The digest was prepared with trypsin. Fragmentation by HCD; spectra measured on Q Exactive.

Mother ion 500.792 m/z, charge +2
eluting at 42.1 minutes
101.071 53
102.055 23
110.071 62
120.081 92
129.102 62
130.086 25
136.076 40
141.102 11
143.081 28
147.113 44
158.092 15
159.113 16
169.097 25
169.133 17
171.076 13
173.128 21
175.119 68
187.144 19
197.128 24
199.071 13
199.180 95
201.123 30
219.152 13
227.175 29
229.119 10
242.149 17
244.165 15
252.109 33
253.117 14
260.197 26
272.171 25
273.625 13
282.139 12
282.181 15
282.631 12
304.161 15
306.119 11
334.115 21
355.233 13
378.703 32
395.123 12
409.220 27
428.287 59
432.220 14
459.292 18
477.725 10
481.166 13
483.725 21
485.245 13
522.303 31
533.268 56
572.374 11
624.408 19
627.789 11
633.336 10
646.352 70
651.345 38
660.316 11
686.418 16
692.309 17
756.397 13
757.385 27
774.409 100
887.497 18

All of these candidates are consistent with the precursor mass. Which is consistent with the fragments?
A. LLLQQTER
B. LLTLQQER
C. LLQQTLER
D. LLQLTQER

The answer is LLQLTQER, option D. How many b and y ions match? 6 for A, 6 for B, 7 for C and 9 for D.

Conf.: 0.99
Interpreted peaks:
imm. Q: 101.071
imm. E: 102.055
y1-NH3+: 158.092
y1+: 175.119
a2+: 199.180
b2+: 227.175
y2+: 304.161
b3+: 355.233
y6-H2O++: 378.703
y3+: 432.220
y4+: 533.268
y5+: 646.352
y6-H2O+: 756.397
y6-NH3+: 757.385
y6+: 774.409
y7+: 887.497